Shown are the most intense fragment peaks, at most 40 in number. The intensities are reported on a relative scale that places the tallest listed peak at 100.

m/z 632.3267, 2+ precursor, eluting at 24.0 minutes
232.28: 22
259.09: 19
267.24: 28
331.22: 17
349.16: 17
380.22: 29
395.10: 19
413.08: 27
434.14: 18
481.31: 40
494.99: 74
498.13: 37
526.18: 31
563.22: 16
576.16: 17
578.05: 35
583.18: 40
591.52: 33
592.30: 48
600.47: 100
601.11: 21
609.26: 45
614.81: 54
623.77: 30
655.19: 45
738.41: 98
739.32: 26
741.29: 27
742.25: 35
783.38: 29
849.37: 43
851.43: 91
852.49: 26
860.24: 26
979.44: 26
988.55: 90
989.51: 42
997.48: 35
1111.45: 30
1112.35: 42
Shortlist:
- M(+15.99)QHLEQTLNK(+6.02) (prob. 99%)
Modifications: oxidation on M1 and a heavy SILAC label on K10
Molecular formula: C46[13C]6H88N16O18S
Theoretical neutral mass: 1262.6385 Da
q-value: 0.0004
Neutral mass: 1262.639 Da
Residues whose order the peaks leave open: M1-Q2
Ions assigned:
232.28: 22 unassigned
259.09: 19 b2-NH3
267.24: 28 y2
331.22: 17 unassigned
349.16: 17 unassigned
380.22: 29 y3
395.10: 19 b3-H2O
413.08: 27 b3
434.14: 18 unassigned
481.31: 40 y4
494.99: 74 y8^2
498.13: 37 unassigned
526.18: 31 b4
563.22: 16 unassigned
576.16: 17 unassigned
578.05: 35 unassigned
583.18: 40 unassigned
591.52: 33 unassigned
592.30: 48 unassigned
600.47: 100 unassigned
601.11: 21 unassigned
609.26: 45 y5
614.81: 54 unassigned
623.77: 30 unassigned
655.19: 45 b5
738.41: 98 y6
739.32: 26 y6+i
741.29: 27 unassigned
742.25: 35 unassigned
783.38: 29 b6
849.37: 43 unassigned
851.43: 91 y7
852.49: 26 y7+i
860.24: 26 unassigned
979.44: 26 b8-H2O
988.55: 90 y8
989.51: 42 y8+i
997.48: 35 b8
1111.45: 30 b9
1112.35: 42 unassigned

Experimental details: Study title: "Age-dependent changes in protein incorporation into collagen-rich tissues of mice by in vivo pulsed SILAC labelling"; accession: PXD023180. Sample from Mus musculus. Bone/cartilage: DTT/IAA, 4 M GuHCl, trypsin; plasma and cryomilled skin: urea/SDS extraction, methanol/chloroform precipitation, trypsin; C18 SPE. Nano-LC (50 cm EASY-Spray, 60 min gradient) on Orbitrap Fusion Lumos or Q Exactive HF. The sample: treatment: pulsed SILAC heavy lysine diet. Proteolysis: trypsin. The peptide ions were fragmented by CID. The fragment scans are low resolution (about ±0.5 m/z).